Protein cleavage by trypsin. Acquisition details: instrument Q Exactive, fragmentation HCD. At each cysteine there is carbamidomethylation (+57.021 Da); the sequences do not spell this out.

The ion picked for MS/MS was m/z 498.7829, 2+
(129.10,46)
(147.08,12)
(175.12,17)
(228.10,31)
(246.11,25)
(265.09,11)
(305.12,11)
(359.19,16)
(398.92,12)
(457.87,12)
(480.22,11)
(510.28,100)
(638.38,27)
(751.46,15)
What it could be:
  SSALKPHTR: 99%
Modified residues: none | Formula: C42H73N15O13 | Monoisotopic mass: 995.5512 Da | Error: +0.0 ppm | Intensity explained: 70% | Cleavages seen: 4 of 8 | Observed mass: 995.551 Da
Labelled peaks:
(129.10,46) <unknown>
(147.08,12) <a2+>
(175.12,17) <y1+>
(228.10,31) <b3-H2O+>
(246.11,25) <b3+>
(265.09,11) <unknown>
(305.12,11) <unknown>
(359.19,16) <b4+>
(398.92,12) <unknown>
(457.87,12) <unknown>
(480.22,11) <unknown>
(510.28,100) <y4+>
(638.38,27) <y5+>
(751.46,15) <y6+>